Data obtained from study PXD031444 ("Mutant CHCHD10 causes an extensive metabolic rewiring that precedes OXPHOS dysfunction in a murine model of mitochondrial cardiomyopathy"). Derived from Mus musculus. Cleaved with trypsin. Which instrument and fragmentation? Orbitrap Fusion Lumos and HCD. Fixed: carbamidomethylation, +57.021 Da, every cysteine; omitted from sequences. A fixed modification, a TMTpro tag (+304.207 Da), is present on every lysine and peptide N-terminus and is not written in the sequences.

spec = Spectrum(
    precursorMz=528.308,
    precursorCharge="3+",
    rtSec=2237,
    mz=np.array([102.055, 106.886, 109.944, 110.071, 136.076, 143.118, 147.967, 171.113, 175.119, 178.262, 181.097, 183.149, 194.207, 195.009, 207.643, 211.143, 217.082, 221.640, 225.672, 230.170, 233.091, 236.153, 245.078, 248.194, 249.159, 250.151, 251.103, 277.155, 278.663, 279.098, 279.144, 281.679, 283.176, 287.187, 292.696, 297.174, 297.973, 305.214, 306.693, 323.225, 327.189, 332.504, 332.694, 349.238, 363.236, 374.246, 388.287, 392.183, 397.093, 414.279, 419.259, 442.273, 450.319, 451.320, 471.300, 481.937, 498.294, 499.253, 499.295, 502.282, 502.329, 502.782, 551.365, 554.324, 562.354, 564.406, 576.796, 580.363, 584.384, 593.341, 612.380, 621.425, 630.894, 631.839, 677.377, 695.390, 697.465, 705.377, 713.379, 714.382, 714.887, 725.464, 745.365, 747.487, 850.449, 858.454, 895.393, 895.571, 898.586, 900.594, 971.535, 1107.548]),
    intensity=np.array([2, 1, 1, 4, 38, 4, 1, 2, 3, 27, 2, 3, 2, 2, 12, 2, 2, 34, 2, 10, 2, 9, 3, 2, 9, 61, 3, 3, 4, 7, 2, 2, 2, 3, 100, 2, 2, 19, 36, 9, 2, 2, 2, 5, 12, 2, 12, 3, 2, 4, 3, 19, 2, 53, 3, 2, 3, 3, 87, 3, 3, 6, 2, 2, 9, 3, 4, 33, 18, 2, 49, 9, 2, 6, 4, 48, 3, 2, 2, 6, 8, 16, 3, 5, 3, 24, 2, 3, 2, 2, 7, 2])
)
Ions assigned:
451.320,y1
580.363,y2
695.390,y3
858.454,y4
971.535,y5
442.273,b1
221.640,b1(2+)
499.295,b2
250.151,b2(2+)
612.380,b3
306.693,b3(2+)
725.464,b4
363.236,b4(2+)
502.282,b6(2+)
562.354,y2-H2O
281.679,y2-H2O(2+)
677.377,y3-H2O
414.279,a1
471.300,a2
584.384,a3
697.465,a4
143.118,int GI-CO
171.113,int GI
217.082,int DE-CO
245.078,int DE
249.159,int LY-CO
251.103,int YD-CO
277.155,int LY
279.098,int YD
392.183,int LYD
102.055,Imm-E
110.071,Imm-H
136.076,Imm-Y
305.214,tag ion
Leading candidate: HGILYDEK [very high]
Theoretical neutral mass: 1581.9012 Da | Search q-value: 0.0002 | Species: Mus musculus | Order not shown by the fragments: none